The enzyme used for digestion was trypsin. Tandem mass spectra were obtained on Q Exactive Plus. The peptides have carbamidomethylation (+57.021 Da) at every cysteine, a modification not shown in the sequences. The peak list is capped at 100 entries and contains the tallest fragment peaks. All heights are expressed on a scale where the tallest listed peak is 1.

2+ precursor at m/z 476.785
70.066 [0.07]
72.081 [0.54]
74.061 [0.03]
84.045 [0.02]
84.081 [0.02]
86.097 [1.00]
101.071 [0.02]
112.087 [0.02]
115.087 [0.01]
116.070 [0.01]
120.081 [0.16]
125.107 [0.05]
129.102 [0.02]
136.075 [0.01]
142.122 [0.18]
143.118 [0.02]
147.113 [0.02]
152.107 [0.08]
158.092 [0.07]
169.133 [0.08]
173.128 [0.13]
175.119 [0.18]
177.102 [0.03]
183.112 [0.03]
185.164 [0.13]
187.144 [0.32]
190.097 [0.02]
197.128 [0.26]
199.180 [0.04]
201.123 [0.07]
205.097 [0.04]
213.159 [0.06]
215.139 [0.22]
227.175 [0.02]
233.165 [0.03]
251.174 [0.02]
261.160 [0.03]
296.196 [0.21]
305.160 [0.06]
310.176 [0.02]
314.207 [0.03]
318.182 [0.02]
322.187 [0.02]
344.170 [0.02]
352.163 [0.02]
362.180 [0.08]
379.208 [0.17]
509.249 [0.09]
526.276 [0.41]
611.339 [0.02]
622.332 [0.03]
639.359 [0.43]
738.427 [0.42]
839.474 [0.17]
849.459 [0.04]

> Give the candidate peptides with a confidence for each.
LTVLFGFR (0.99)

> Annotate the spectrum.
y1+	175.119
y2+	322.187
y3+	379.208
y4+	526.276
y5+	639.359
y6+	738.427
y7+	839.474
b2+	215.139
b3+	314.207
y1-NH3+	158.092
y2-NH3+	305.160
y3-NH3+	362.180
y4-NH3+	509.249
y5-NH3+	622.332
b2-H2O+	197.128
b3-H2O+	296.196
a2+	187.144
int(TV-CO)	173.128
int(FG-CO)	177.102
int(TV-H2O)	183.112
int(VL-CO)	185.164
int(TV)	201.123
int(FG)	205.097
int(VL)	213.159
int(LF-CO)	233.165
int(LF)	261.160
int(LFG)	318.182
int(FGF)	352.163
imm(V)	72.081
imm(T)	74.061
imm(L/I)	86.097
imm(R-NH3)	112.087
imm(F)	120.081